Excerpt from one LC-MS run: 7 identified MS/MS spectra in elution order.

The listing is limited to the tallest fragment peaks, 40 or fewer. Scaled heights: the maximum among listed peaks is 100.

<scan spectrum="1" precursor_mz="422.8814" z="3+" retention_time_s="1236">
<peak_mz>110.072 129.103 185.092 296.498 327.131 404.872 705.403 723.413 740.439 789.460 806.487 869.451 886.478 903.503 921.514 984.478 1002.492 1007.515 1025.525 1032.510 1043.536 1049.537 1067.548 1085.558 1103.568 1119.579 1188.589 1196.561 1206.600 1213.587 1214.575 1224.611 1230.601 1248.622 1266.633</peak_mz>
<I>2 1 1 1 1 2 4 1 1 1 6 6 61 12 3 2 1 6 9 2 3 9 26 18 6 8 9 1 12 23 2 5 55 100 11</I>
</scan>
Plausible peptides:
#1 ETDDRRRRY | high, 90%
Backbone bonds with an ion: 3 of 8; Neutral mass: 1265.622 Da
Annotation: 789.460 is y5-NH3+, 806.487 is y5+, 903.503 is y6-H2O+, 921.514 is y6+, 1067.548 is b8-H2O+, 1085.558 is b8+, 1119.579 is y8-H2O+, 1266.633 is precursor+

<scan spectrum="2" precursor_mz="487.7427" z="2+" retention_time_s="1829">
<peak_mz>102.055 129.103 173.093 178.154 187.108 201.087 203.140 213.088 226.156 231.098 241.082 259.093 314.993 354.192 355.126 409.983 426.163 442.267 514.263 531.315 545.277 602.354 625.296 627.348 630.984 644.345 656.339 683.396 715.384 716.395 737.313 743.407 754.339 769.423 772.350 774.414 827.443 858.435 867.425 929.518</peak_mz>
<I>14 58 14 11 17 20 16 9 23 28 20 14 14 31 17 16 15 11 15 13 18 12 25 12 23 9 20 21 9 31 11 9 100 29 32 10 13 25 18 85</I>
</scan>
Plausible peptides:
#1 EENAKAELA | very high, 99%
Backbone bonds with an ion: 4 of 8; Neutral mass: 973.471 Da
Annotation: 102.055 is a1+, 203.140 is y2+, 231.098 is a2+, 241.082 is b2-H2O+, 259.093 is b2+, 355.126 is b3-H2O+, 426.163 is b4-H2O+, 442.267 is internal KAEL, 531.315 is y5+, 602.354 is y6+, 625.296 is b6-H2O+, 716.395 is y7+, 754.339 is b7-H2O+, 772.350 is b7+, 867.425 is b8-H2O+

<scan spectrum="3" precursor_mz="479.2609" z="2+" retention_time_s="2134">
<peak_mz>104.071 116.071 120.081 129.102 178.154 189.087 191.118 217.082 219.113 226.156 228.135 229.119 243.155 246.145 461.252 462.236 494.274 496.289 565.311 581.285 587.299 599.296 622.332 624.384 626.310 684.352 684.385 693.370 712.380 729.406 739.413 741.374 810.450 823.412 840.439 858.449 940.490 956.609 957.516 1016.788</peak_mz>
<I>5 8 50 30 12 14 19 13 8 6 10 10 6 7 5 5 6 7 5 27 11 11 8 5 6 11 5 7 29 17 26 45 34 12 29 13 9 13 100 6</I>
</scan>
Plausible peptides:
#1 FADKHIQV | very high, 99%
Backbone bonds with an ion: 7 of 7; Neutral mass: 956.507 Da
Annotation: 120.081 is F immonium, 191.118 is a2+, 219.113 is b2+, 228.135 is y2-H2O+, 229.119 is y2-NH3+, 246.145 is y2+, 462.236 is b4+, 494.274 is internal DKHI, 496.289 is y4+, 581.285 is b5-H2O+, 599.296 is b5+, 624.384 is y5+, 684.385 is a6+, 712.380 is b6+, 739.413 is y6+, 810.450 is y7+, 823.412 is b7-NH3+, 840.439 is b7+, 957.516 is precursor+

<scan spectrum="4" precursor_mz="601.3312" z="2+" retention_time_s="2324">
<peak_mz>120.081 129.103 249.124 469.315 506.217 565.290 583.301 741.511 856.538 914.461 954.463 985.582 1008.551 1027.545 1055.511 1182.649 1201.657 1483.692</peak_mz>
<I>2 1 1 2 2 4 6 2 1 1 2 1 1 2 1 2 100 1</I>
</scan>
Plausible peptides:
#1 SEEDRVVVIR | high, 90%
Backbone bonds with an ion: 5 of 9; Neutral mass: 1200.648 Da
Annotation: 469.315 is y4-NH3+, 741.511 is y6+, 856.538 is y7+, 914.461 is b8+, 985.582 is y8+, 1027.545 is b9+, 1201.657 is precursor+

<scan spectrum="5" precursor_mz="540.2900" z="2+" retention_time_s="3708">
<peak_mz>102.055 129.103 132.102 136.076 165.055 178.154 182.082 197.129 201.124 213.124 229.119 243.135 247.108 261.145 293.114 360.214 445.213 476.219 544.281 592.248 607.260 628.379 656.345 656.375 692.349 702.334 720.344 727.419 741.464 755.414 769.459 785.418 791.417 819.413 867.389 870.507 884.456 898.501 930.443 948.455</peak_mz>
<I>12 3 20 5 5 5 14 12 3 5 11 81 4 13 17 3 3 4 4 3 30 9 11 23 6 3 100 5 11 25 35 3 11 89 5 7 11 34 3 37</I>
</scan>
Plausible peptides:
#1 GTDRLLIEY | high, 90%
Backbone bonds with an ion: 3 of 8; Neutral mass: 1078.565 Da
Annotation: 102.055 is E immonium, 136.076 is Y immonium, 182.082 is y1+, 293.114 is y2-H2O+, 628.379 is a6+, 656.375 is b6+, 741.464 is a7+, 769.459 is b7+, 870.507 is a8+, 898.501 is b8+
Further peaks fit a co-eluting peptide: KM(+15.99)AEMLVEL, 2+, precursor 540.28. Ions: 132.102 is y1+, 261.145 is y2+, 360.214 is y3+, 476.219 is b4+, 607.260 is b5+, 720.344 is b6+, 819.413 is b7+, 948.455 is b8+

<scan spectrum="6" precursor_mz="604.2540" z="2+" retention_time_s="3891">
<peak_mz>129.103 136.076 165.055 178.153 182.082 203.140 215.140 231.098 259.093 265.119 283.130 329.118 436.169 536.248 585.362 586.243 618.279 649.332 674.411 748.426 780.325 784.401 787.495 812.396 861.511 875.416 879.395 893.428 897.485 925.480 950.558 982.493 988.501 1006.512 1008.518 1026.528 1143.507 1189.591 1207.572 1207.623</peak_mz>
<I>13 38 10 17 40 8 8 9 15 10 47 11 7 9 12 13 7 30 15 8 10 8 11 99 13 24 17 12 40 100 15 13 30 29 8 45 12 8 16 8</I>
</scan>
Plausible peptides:
#1 DEKFMEVM(+15.99)Y | high, 90%
Backbone bonds with an ion: 3 of 8; Neutral mass: 1206.493 Da
Annotation: 136.076 is Y immonium, 182.082 is y1+, 265.119 is y2-CH4SO+, 329.118 is y2+, 780.325 is b6+, 879.395 is b7+

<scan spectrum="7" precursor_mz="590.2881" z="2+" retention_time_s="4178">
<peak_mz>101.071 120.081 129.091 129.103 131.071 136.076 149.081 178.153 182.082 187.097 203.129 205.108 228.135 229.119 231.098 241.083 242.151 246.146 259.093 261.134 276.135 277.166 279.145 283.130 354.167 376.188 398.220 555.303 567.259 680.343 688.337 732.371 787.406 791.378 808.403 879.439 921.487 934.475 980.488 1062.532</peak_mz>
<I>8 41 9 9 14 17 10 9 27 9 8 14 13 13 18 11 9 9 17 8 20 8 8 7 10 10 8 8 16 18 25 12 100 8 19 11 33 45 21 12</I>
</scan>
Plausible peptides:
#1 EELQLHFTY | very high, 99%
Backbone bonds with an ion: 6 of 8; Neutral mass: 1178.562 Da
Annotation: 101.071 is Q immonium, 120.081 is F immonium, 136.076 is Y immonium, 182.082 is y1+, 231.098 is a2+, 241.083 is b2-H2O+, 242.151 is internal LQ, 259.093 is b2+, 283.130 is y2+, 354.167 is b3-H2O+, 398.220 is internal LHF, 567.259 is y4+, 680.343 is y5+, 732.371 is b6-H2O+, 791.378 is y6-NH3+, 808.403 is y6+, 879.439 is b7-H2O+, 921.487 is y7+, 980.488 is b8-H2O+

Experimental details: The material is from Homo sapiens. Immunopeptidomics of HLA class I peptides from HCT116 colon cancer cells treated with the PRMT5 inhibitor T1-44 or DMSO vehicle. The aim is to find retained-intron-derived peptides presented on MHC class I after PRMT5 inhibition. The sample: strain: HCT116; material: colon cancer cells. No protease step here; the peptides were measured undigested. Note that the instrument was Orbitrap Fusion Lumos.